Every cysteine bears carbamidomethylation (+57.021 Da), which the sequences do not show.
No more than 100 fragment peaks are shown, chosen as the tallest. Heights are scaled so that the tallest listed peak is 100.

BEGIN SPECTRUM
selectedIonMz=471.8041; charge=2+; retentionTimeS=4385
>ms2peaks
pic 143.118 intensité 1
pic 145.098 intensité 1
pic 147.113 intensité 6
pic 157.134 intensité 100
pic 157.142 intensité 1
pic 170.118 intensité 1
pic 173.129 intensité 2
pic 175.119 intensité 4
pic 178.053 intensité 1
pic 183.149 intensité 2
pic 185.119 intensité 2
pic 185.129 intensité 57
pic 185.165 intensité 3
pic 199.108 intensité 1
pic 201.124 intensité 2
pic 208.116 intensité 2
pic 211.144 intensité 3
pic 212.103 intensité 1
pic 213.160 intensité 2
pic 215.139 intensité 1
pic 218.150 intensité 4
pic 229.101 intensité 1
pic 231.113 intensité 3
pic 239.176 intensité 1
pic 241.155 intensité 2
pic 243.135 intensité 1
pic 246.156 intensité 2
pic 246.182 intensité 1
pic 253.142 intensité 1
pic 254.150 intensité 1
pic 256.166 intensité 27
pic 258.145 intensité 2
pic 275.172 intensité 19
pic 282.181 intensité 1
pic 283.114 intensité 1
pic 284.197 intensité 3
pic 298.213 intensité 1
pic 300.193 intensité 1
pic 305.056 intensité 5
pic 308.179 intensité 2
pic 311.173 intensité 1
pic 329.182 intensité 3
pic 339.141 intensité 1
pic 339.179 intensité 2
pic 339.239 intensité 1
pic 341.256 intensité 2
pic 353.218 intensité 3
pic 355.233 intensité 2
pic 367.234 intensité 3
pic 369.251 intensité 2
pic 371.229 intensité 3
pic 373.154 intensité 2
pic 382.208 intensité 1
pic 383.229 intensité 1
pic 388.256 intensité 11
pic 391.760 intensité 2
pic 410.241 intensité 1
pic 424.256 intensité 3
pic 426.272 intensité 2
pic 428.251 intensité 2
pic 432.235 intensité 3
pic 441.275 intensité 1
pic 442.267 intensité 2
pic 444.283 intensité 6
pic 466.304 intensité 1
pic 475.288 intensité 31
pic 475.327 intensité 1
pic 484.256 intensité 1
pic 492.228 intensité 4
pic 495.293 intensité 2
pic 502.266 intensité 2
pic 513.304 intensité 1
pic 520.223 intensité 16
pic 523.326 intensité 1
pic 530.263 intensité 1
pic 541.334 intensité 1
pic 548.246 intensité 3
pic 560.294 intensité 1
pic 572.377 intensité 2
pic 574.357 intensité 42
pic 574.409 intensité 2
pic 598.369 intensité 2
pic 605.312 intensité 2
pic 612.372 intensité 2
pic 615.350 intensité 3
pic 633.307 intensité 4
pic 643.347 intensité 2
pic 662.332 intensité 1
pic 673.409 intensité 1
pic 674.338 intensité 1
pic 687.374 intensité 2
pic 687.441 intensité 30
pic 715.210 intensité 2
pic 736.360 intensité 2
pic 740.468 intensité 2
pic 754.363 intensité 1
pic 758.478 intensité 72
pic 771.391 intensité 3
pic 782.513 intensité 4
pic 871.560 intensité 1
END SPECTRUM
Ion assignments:
147.113,y1
157.134,a2
185.129,b2
185.165,int LV-28
201.124,y2-17
213.160,int LV
218.150,y2
256.166,b3
258.145,y3-17
275.172,y3
282.181,int LVS-18
284.197,int ALV
298.213,int LAL
300.193,int LVS
329.182,int SLGA
341.256,a4
369.251,b4
371.229,y4-17
388.256,y4
475.288,y5
574.357,y6
687.441,y7
740.468,y8-18
758.478,y8
871.560,y9
Peptide candidates:
1) ALALVSLGAK 0.50
2) ALAIVSLGAK 0.50
These differ only by I and L, which have the same mass.

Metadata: Species of origin: Mus musculus. Conditions of this sample: material: cerebrospinal fluid. The enzyme used for digestion was trypsin. Instrument = Q Exactive HF; fragmentation = HCD.